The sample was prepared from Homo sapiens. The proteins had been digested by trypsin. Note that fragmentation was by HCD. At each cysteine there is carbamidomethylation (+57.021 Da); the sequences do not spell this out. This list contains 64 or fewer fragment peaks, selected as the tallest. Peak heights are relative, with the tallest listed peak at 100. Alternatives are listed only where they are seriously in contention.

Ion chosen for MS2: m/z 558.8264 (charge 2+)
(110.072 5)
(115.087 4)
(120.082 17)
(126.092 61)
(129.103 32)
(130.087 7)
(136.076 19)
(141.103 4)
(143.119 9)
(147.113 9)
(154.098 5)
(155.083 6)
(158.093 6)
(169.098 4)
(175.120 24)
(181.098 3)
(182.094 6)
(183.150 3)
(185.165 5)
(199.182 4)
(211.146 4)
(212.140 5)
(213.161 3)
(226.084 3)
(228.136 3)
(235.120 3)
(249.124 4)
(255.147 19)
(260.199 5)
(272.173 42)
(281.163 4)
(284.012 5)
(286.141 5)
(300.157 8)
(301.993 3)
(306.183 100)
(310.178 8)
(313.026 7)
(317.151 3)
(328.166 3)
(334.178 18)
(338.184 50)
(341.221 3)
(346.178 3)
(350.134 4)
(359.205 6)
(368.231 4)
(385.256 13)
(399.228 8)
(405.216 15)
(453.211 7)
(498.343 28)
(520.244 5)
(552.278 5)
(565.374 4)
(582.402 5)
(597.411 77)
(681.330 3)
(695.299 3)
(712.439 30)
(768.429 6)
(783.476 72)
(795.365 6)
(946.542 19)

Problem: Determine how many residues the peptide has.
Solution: It has 9 residues.

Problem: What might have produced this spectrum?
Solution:
1. (+42.01)-KYADVIIPR (98%)

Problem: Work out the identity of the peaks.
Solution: {"a2": 306.183, "y5": 597.411, "y7": 783.476, "y2": 272.173, "y6": 712.439, "y4": 498.343, "y1": 175.120, "y8": 946.542, "y2-NH3": 255.147, "immonium Y": 136.076, "b2": 334.178, "b3": 405.216, "y3": 385.256, "a1": 143.119, "int ADVI": 399.228, "y1-NH3": 158.093, "b4": 520.244, "int ADV": 286.141, "int VI-CO": 185.165, "int YAD": 350.134, "y3-NH3": 368.231, "int IP": 211.146, "int VI": 213.161, "int IP-CO": 183.150, "b2-NH3": 317.151}

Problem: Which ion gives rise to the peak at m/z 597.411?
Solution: The ion observed at m/z 597.411 is y5. It represents the last 5 residues (VIIPR), charge 1+.

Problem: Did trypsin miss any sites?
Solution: 1 altogether: after K1.